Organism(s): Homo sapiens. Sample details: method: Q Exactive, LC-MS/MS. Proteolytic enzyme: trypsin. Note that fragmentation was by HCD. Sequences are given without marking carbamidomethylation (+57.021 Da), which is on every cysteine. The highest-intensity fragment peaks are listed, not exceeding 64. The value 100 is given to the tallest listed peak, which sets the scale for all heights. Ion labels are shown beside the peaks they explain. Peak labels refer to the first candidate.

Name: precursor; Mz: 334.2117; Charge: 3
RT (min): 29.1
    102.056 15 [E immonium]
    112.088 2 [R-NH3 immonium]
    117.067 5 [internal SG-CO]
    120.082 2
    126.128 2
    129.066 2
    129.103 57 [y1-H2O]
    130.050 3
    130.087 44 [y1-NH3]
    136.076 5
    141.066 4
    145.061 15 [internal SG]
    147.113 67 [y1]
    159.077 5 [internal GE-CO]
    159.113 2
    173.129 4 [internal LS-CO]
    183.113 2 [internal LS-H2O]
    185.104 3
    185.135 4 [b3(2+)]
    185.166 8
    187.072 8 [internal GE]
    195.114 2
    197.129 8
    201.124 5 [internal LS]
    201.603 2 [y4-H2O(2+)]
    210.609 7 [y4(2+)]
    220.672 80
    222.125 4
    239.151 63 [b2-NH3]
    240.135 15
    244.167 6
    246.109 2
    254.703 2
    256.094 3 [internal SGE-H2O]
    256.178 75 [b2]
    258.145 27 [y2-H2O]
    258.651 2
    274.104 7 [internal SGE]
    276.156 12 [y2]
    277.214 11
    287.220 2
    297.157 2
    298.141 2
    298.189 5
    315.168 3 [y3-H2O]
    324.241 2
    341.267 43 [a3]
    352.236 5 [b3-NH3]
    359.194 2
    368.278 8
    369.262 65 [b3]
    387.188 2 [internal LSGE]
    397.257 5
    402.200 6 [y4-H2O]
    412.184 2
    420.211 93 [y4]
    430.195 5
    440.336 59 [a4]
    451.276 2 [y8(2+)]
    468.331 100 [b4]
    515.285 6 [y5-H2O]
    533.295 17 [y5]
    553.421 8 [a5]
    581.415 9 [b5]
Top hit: VRLVLSGEK 0.99
PTMs: none
Mass error: +5.6 ppm
Bond coverage: 7 of 8
Protein match: Glutamate--cysteine ligase catalytic subunit (GCLC, P48506)
Species: Homo sapiens
Observed mass: 999.613 Da
Order not shown by the fragments: S6-G7